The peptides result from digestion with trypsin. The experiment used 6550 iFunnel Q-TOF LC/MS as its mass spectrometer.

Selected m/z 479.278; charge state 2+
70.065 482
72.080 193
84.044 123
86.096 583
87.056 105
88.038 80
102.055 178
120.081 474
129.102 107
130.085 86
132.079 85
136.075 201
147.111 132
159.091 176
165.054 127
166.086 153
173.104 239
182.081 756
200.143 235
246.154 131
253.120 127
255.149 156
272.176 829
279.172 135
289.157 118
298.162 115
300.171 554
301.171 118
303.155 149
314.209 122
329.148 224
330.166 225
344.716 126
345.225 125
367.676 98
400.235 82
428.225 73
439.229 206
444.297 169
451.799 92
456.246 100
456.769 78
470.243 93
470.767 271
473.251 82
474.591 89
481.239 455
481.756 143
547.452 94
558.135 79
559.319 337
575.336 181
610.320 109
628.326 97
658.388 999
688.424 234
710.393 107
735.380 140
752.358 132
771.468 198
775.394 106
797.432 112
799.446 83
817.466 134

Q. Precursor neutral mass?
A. 956.541 Da [(m/z − 1.00728) × 2].

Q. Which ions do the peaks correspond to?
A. y2 +AR (246.15), y3 +V (345.23), y4 +V (444.30), y5 +D (559.32), y6 +V (658.39), y7 +L (771.47), b2 +WL (300.17), a2 (272.18), precursor-NH3^2 (470.77), imm. V (72.08), imm. L/I (86.10), imm. D (88.04), imm. W (159.09)

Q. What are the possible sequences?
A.
1. WLVDVVAR 99%

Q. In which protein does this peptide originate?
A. Protease HtpX (htpX, G4T2D9), residues 85 to 92.